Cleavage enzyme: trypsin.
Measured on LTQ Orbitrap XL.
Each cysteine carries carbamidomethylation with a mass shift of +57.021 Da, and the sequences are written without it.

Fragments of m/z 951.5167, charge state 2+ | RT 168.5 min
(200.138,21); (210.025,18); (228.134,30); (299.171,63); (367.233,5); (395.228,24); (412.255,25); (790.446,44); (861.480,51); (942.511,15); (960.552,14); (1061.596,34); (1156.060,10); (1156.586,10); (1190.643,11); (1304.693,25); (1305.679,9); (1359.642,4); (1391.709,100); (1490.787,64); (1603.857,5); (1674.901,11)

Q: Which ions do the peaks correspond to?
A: y6 (790.446), y7 +A (861.480), y8 +V (960.552), y9 +T (1061.596), y10 +E (1190.643), y11 +N (1304.693), y12 +S (1391.709), y13 +V (1490.787), y14 +I (1603.857), y15 +A (1674.901), b2 +QV (228.134), b3 +A (299.171), b4 +I (412.255), b4-NH3 (395.228), a2 (200.138), parent-H2O²⁺ (942.511)

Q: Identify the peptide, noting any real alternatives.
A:
  QVAIVSNETVAPLYLER (high)

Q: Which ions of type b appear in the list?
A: b2, b3 and b4.